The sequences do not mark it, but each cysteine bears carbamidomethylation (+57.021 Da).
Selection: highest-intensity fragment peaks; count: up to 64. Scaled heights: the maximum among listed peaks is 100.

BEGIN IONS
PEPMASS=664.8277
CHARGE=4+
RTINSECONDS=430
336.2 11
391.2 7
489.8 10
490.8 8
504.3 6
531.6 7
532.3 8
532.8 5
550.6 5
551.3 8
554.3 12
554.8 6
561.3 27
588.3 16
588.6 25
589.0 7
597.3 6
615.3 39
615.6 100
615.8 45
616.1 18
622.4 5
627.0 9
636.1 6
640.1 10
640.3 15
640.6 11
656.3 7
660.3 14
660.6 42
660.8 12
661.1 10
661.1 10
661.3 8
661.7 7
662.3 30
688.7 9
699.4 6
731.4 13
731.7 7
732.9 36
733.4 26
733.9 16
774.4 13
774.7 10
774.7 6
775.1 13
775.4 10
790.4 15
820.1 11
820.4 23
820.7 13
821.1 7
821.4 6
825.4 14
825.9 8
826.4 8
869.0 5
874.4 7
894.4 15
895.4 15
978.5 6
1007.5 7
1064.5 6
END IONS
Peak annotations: 561.3 y6, 662.3 y7 +T, 790.4 y8 +K, 978.5 y10 +ST, 489.8 y10^2, 732.9 y15^2, 825.4 y17^2 +GK, 588.6 y18^3 +L, 627.0 y19^3 +D, 820.4 y24^3, 336.2 b3 +VVH, 894.4 b8, 1007.5 b9 +L, 1064.5 b10 +G, 660.6 parent-H2O^4
Best match: VVHEKADDLGKGGNEESTKTGNAGSR
Confidence: very high
Monoisotopic mass: 2655.2848 Da
Share of listed intensity explained: 30%
Backbone bonds with an ion: 11 of 25
Protein: Superoxide dismutase [Cu-Zn] (SOD1, P00441)
Residues: 119-144
Cleavage: one end was not made by the enzyme
Residues the ladder does not order: E4-D7, G12-E16, S17-T18, G21-R26

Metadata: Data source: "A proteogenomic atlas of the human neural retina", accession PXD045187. The sample comes from Homo sapiens. Retina homogenised, reduced/alkylated, in-solution digestion with trypsin, chymotrypsin or LysC+AspN; Evosep One C18 (30 samples/day), timsTOF Pro 2, positive mode dda-PASEF. Sample details: material: neural retina; clinical group: healthy (no visual impairment). Digestion protease: chymotrypsin. For these measurements the instrument was timsTOF Pro 2. Low-resolution MS/MS; allow 0.5 m/z on fragment masses.